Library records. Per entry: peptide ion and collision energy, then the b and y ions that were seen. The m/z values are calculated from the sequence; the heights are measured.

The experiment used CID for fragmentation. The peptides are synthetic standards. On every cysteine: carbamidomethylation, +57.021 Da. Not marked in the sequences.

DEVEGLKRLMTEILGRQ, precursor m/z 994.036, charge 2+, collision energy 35
BEGIN PEAKS
(1840.995,1) b16
(1742.995,1) y15
(1684.894,24) b15
(1643.926,3) y14
(1627.872,37) b14
(1514.884,32) y13
(1514.788,32) b13
(1457.862,4) y12
(1401.704,134) b12
(1344.778,6) y11
(1272.662,14) b11
(1216.683,21) y10
(1171.614,54) b10
(1060.582,187) y9
(1040.573,29) b9
(947.498,107) y8
(872.001,828) y15++
(822.467,40) y14++
(816.457,76) y7
(814.440,38) b14++
(771.388,13) b7
(757.945,1000) y13++
(729.435,36) y12++
(715.410,38) y6
(701.356,19) b12++
(672.893,23) y11++
(643.293,21) b6
(636.834,5) b11++
(608.845,37) y10++
(586.367,175) y5
(586.311,175) b10++
(530.209,14) b5
(520.790,4) b9++
(474.253,9) y8++
(473.283,34) y4
(473.188,34) b4
(464.248,3) b8++
(360.199,20) y3
(344.145,17) b3
(303.178,3) y2
END PEAKS

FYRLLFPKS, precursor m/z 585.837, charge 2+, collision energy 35
BEGIN PEAKS
(1065.624,8) b8
(1023.599,1) y8
(937.529,31) b7
(860.535,17) y7
(840.477,1000) b6
(704.434,11) y6
(693.408,295) b5
(580.324,6) b4
(533.316,125) b8++
(512.303,10) y8++
(478.266,94) y4
(469.268,94) b7++
(467.240,36) b3
(420.742,14) b6++
(347.208,3) b5++
(331.198,185) y3
(311.139,2) b2
(296.179,14) y5++
(234.145,27) y2
END PEAKS

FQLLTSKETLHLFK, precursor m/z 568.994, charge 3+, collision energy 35
BEGIN PEAKS
(1411.794,1) b12
(1316.757,1) y11
(1298.710,1) b11
(1203.673,5) y10
(1161.651,4) b10
(1102.625,4) y9
(1048.567,4) b9
(1015.594,4) y8
(947.520,8) b8
(887.499,43) y7
(818.477,4) b7
(779.935,184) b13++
(758.456,35) y6
(715.424,1000) y12++
(706.401,190) b12++
(690.382,10) b6
(658.882,196) y11++
(657.408,26) y5
(649.859,41) b11++
(603.350,161) b5
(602.340,83) y10++
(581.329,3) b10++
(551.816,175) y9++
(544.324,57) y4
(524.787,8) b9++
(508.300,12) y8++
(502.302,23) b4
(474.263,18) b8++
(444.253,8) y7++
(409.742,3) b7++
(407.265,24) y3
(389.218,79) b3
(379.732,19) y6++
(329.208,5) y5++
(294.181,25) y2
(276.134,270) b2
(272.666,10) y4++
END PEAKS

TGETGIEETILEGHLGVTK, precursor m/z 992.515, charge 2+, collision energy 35
BEGIN PEAKS
(1837.918,50) b18
(1736.870,137) b17
(1637.802,12) b16
(1595.864,25) y15
(1580.780,220) b15
(1538.842,140) y14
(1467.696,232) b14
(1425.758,598) y13
(1330.637,88) b13
(1296.716,324) y12
(1273.616,180) b12
(1167.673,300) y11
(1144.573,90) b11
(1066.625,286) y10
(1031.489,144) b10
(953.541,1000) y9
(941.991,358) y18++
(919.463,333) b18++
(918.405,463) b9
(913.481,180) y17++
(848.959,191) y16++
(840.457,500) y8
(819.404,160) b16++
(817.357,214) b8
(798.436,260) y15++
(734.352,134) b14++
(713.383,207) y13++
(711.415,812) y7
(688.315,138) b7
(654.393,156) y6
(648.862,59) y12++
(584.340,134) y11++
(559.272,181) b6
(517.334,273) y5
(477.274,14) y9++
(446.188,78) b5
(404.250,205) y4
(389.167,57) b4
(347.229,12) y3
(288.119,18) b3
END PEAKS

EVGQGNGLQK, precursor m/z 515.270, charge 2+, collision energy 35
BEGIN PEAKS
(900.490,1) y9
(883.427,41) b9
(801.421,471) y8
(755.368,25) b8
(744.400,47) y7
(642.284,12) b7
(616.341,1000) y6
(585.263,20) b6
(559.320,136) y5
(471.220,20) b5
(450.749,39) y9++
(445.277,307) y4
(414.198,45) b4
(401.214,499) y8++
(388.255,38) y3
(372.704,78) y7++
(286.140,20) b3
(280.164,1) y5++
(275.171,124) y2
(229.118,84) b2
(147.113,35) y1
END PEAKS